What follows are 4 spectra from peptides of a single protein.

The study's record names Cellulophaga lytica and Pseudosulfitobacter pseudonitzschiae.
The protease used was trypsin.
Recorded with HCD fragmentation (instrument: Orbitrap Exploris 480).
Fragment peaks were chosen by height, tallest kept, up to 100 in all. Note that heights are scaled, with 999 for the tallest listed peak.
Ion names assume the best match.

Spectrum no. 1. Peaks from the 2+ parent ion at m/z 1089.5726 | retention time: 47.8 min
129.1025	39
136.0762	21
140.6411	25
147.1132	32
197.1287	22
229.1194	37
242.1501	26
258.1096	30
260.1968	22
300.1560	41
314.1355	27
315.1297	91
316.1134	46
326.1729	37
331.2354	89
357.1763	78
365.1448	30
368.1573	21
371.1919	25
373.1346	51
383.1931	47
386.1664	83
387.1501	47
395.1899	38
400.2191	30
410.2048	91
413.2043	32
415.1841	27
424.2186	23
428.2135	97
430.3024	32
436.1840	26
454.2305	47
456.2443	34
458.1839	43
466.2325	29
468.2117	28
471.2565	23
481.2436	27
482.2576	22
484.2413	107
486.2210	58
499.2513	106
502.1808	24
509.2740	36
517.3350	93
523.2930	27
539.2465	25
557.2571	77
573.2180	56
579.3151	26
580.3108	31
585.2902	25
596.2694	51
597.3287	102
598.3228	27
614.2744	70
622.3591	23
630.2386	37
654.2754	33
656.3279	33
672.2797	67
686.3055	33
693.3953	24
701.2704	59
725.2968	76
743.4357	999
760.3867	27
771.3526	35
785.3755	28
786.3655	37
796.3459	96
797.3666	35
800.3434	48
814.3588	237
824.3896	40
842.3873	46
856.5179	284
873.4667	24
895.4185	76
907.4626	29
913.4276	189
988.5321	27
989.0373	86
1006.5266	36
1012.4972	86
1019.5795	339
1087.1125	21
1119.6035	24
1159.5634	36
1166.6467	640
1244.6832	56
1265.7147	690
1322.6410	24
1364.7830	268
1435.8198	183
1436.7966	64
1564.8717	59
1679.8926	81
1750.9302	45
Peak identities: y1 +K 147.1132; y2 +I 260.1968; y3 +A 331.2354; y4 +V 430.3024; y5 +S 517.3350; y7 +PE 743.4357; y8 +I 856.5179; y9 +Y 1019.5795; y10 +F 1166.6467; y11 +V 1265.7147; y12 +V 1364.7830; y13 +A 1435.8198; y14 +E 1564.8717; y15 +D 1679.8926; y16 +A 1750.9302; b3 +GAL 242.1501; b4 +D 357.1763; b5 +A 428.2135; b6 +A 499.2513; b7 +D 614.2744; b9 +EA 814.3588; b10 +V 913.4276; b11 +V 1012.4972; b12 +F 1159.5634; y1-H2O 129.1025; b5-H2O 410.2048; b6-H2O 481.2436; b7-H2O 596.2694; b9-H2O 796.3459; b10-H2O 895.4185; a5 400.2191; a6 471.2565; a9 786.3655; internal LD 229.1194; internal DAA 258.1096; internal ALD 300.1560; internal PES 314.1355; internal ADE 316.1134; internal ALDA 371.1919; internal DAAD 373.1346; internal AADE 387.1501; internal PESV 413.2043; internal DEAV 415.1841; internal PESVA 484.2413; internal VVFY 509.2740; internal VFYI 523.2930; internal PESVAI 597.3287; immonium Y 136.0762
Top candidate: GALDAADEAVVFYIPESVAIK, near certain

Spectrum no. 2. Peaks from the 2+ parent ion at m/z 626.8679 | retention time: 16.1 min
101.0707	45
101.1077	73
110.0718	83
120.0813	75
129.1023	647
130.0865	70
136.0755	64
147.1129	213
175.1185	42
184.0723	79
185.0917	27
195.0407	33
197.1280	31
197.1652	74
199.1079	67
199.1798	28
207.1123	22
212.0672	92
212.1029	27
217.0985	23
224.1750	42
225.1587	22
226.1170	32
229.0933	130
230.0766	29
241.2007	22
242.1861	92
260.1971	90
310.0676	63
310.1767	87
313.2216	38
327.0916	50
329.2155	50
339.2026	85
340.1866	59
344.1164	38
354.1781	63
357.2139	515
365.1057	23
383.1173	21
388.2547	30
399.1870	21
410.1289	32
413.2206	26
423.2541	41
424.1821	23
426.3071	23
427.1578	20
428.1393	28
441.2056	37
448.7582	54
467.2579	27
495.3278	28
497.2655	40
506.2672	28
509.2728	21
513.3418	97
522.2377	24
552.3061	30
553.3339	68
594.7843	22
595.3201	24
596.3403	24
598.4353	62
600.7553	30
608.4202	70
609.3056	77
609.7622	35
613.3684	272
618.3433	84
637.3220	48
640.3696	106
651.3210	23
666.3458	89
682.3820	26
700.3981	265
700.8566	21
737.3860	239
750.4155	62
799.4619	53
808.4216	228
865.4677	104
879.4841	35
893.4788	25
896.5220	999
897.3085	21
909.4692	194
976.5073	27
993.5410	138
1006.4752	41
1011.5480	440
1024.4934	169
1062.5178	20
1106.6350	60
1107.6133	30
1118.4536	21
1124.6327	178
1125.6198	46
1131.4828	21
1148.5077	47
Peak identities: y1 +K 147.1129; y2 +I 260.1971; y3 +Q 388.2547; y5 +PQ 613.3684; y6 +S 700.3981; y7 +V 799.4619; y8 +P 896.5220; y8++ 448.7582; y9 +D 1011.5480; y10 +L 1124.6327; b2 +KL 242.1861; b3 +D 357.2139; b5 +PV 553.3339; b6 +S 640.3696; b8 +PQ 865.4677; b9 +Q 993.5410; b9++ 497.2655; b10 +I 1106.6350; y1-H2O 129.1023; y1-NH3 130.0865; y5-NH3 596.3403; y6-H2O 682.3820; y8-NH3 879.4841; y10-NH3 1107.6133; b2-H2O 224.1750; b2-NH3 225.1587; b3-H2O 339.2026; b3-NH3 340.1866; b9-NH3 976.5073; a1 101.1077; a3 329.2155; internal SP 185.0917; internal PV 197.1280; internal PQ 226.1170; internal PQQ 354.1781; internal DPVS 399.1870; internal PQQI 467.2579; internal PVSPQ 509.2728; immonium Q 101.0707
Top candidate: KLDPVSPQQIK, near certain
Looks chimeric with: NNDTAANELYK [z=2] - b2 229.0933; y2 310.1767; y4 552.3061; y5 666.3458; y6 737.3860; y7 808.4216; y8 909.4692; y9 1024.4934

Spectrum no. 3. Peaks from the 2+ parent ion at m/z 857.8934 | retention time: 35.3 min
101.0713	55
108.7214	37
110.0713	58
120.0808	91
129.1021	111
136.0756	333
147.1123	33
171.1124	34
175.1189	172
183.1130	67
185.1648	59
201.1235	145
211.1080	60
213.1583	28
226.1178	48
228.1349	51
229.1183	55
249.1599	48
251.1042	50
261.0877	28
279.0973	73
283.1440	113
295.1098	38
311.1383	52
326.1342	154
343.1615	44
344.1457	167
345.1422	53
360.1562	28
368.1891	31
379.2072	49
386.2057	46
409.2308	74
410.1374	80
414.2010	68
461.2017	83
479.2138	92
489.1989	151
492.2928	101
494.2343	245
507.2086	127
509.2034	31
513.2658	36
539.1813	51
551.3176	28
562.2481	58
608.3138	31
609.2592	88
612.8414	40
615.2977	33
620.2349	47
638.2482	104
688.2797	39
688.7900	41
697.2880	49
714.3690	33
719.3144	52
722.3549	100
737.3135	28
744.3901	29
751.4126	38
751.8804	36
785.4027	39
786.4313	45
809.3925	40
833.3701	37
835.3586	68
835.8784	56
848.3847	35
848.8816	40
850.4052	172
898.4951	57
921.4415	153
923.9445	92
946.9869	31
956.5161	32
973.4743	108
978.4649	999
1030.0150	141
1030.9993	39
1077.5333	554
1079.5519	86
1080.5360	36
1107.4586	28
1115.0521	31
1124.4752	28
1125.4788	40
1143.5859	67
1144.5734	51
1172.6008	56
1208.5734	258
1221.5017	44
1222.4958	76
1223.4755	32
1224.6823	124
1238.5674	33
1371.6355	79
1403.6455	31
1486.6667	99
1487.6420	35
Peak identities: y1 +R 175.1189; y4 +GFD 494.2343; y5 +D 609.2592; y7 +QL 850.4052; y8 +A 921.4415; y9 +G 978.4649; y10 +V 1077.5333; y11 +M 1208.5734; y12 +Y 1371.6355; y13 +D 1486.6667; b2 +EV 229.1183; b3 +D 344.1457; b4 +Y 507.2086; b5 +M 638.2482; b6 +V 737.3135; b2-H2O 211.1080; b3-H2O 326.1342; b4-H2O 489.1989; b5-H2O 620.2349; a2 201.1235; a4 479.2138; parent-H2O++ 848.8816; internal VGA 228.1349; internal DY-CO 251.1042; internal DY 279.0973; internal YM 295.1098; internal DYM 410.1374; internal QLDG 414.2010; internal VDYM 509.2034; immonium Q 101.0713; immonium F 120.0808; immonium Y 136.0756
Top candidate: EVDYMVGAQLDGFDR, near certain

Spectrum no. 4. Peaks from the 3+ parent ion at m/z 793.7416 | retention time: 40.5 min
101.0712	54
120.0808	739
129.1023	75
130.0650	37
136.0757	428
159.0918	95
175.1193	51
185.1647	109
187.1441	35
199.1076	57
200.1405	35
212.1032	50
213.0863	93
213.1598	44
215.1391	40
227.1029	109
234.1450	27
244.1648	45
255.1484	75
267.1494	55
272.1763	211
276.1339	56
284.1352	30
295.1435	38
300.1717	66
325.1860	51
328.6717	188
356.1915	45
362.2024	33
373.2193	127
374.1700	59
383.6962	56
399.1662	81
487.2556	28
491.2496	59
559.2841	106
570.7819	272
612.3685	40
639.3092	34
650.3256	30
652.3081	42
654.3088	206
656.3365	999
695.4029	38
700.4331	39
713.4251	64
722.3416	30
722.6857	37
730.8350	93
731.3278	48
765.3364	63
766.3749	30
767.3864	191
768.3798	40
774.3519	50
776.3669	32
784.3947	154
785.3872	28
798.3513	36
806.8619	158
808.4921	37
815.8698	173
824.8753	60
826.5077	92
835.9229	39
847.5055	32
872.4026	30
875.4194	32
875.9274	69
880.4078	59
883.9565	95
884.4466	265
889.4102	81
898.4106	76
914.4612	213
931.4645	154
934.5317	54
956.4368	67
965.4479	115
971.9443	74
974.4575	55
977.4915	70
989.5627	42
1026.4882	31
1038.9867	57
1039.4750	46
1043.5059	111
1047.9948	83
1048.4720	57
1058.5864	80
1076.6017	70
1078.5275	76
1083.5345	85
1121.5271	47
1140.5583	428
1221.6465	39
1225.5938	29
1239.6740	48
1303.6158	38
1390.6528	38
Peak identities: y2 +SK 234.1450; y3 +Q 362.2024; y4 +E 491.2496; y5 +Y 654.3088; y6 +L 767.3864; y7 +F 914.4612; y8 +E 1043.5059; y9 +P 1140.5583; y9++ 570.7819; y10 +Y 1303.6158; y10++ 652.3081; y11 +S 1390.6528; b2 +AK 200.1405; b6 612.3685; b7 +T 713.4251; b8 +I 826.5077; b9 +Y 989.5627; b10 +S 1076.6017; b11 +Y 1239.6740; y1-H2O 129.1023; y8-NH3 1026.4882; y14-H2O++ 875.4194; y14-NH3++ 875.9274; b7-H2O 695.4029; b8-H2O 808.4921; b10-H2O 1058.5864; b11-H2O 1221.6465; internal PEF 374.1700; internal PEFL 487.2556; immonium Q 101.0712; immonium F 120.0808; immonium Y 136.0757
Top candidate: AKELGLTIYSYPEFLYEQSK, near certain
Looks chimeric with: WLPNILTDHHEMGTNSTFFFQPGEPTR [z=4] - y1 175.1193; b2 300.1717; y3 373.2193; y5 559.2841; y6 656.3365; y7 784.3947; y8 931.4645; y9 1078.5275; y10 1225.5938

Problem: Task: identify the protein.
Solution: UDP-N-acetylmuramate--L-alanine ligase (Celly_2122, F0REG8, Cellulophaga lytica).

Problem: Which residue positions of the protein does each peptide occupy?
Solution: AKELGLTIYSYPEFLYEQSK (82-101), EVDYMVGAQLDGFDR (131-145), GALDAADEAVVFYIPESVAIK (368-388), KLDPVSPQQIK (389-399).

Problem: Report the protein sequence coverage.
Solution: Coverage 15% (67/452 residues).